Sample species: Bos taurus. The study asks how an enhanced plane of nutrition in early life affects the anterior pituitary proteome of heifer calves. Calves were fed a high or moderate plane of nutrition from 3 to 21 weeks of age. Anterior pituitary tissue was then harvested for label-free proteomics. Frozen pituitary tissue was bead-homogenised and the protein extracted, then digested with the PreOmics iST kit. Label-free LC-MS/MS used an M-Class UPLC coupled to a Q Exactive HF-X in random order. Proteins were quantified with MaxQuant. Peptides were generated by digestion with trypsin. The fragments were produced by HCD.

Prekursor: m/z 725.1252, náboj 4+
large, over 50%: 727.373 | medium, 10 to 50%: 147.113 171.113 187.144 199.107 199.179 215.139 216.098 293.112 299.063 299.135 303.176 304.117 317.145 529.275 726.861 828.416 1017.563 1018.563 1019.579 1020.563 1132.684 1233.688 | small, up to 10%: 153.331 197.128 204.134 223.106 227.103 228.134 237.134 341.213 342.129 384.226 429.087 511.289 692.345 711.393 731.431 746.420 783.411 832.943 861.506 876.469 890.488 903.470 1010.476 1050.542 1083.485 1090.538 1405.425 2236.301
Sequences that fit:
1) KKPEDLPSDDDVLIVYELTPTPEQR (prob. 90%)
Mods: none
Monoisotopic mass: 2896.4706 Da
Precursor mass error: +0.4 ppm
Share of listed intensity explained: 28%
Cleavages seen: 8 of 24
Protein match: E3 SUMO-protein ligase RanBP2 (RANBP2, P48820)
Residues: 487-511
Protein's organism: Bos taurus
Residues whose order the peaks leave open: K1-L6, P7-L13, Y16-L18, P20-T21, P22-E23, Q24-R25
Explained peaks: y2 303.18, internal PED 342.13, y4 529.28, b6 711.39, b13²⁺ 726.86, y6 727.37, b14²⁺ 783.41, y7 828.42, b15²⁺ 832.94